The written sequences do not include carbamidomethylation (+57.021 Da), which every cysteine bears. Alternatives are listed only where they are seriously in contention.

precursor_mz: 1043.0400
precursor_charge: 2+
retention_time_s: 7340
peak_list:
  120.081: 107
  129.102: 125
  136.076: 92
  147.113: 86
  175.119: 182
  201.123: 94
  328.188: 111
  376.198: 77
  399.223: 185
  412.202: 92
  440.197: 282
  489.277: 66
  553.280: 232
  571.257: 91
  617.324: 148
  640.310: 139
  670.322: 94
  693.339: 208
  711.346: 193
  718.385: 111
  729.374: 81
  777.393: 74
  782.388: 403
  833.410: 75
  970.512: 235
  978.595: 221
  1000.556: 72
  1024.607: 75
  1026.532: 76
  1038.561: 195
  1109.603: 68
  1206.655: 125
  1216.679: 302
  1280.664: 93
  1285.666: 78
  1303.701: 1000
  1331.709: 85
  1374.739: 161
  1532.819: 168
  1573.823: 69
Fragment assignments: 1303.701 = y13, 782.388 = b7, 440.197 = b3, 553.280 = b4, 693.339 = b6-H2O, 1038.561 = y10, 711.346 = b6, 175.119 = y1, 1532.819 = y16, 1374.739 = y14, 640.310 = b5, 1206.655 = y12, 718.385 = b7-CH4SO, 201.123 = LS internal, 412.202 = a3, 376.198 = b3-CH4SO, 1109.603 = y11
Plausible peptides: {"[+42.0106]-M[+15.9949]LHLSAAPPAPPPEVTATAR": "fairly high, 90%"}
Modifications: acetylation on the N-terminus and oxidation on M1 | Formula: C92H149N25O28S | Explained intensity: 59% | Protein match: Nuclear pore complex protein Nup160 (NUP160, Q12769) | Protein positions: 1-20 | Species: Homo sapiens | Stretches of unproven order: M1-H3, P11-A19

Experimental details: Species of origin: Homo sapiens. Enzyme used for proteolysis: trypsin. Precursors were fragmented using HCD.